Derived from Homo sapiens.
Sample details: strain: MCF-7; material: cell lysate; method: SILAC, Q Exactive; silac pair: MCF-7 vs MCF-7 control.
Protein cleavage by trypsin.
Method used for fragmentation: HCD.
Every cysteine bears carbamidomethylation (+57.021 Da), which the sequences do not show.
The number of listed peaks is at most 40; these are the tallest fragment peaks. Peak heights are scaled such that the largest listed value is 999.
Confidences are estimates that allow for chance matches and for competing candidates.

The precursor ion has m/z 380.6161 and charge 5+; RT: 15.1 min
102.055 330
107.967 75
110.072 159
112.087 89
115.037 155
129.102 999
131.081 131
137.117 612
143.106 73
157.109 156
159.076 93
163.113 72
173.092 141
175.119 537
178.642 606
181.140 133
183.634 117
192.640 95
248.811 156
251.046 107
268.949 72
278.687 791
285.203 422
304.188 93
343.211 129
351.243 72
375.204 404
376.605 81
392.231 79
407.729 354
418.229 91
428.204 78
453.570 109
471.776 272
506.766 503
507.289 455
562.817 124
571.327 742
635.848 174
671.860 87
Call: RKVSSAEGAAKEEPKRR (secure)
PTMs: none
Molecular formula: C78H139N29O26
Calculated mass: 1898.0446 Da
Bond coverage: 10 of 16
Species: Homo sapiens
Residues the ladder does not order: R1-K2, S4-A6, G8-A9, P14-R16
Assignments: y4++ = 278.687; y10++ = 571.327; y1 = 175.119; y8++ = 507.289; b2 = 285.203; y6++ = 407.729; immonium E = 102.055; y7++ = 471.776; y11++ = 635.848; y1-H2O = 157.109; internal SA-CO = 131.081; y5++ = 343.211; y10-NH3++ = 562.817; b3-H2O++ = 183.634; b3++ = 192.640; internal SA = 159.076; immonium R-NH3 = 112.087; b2++ = 143.106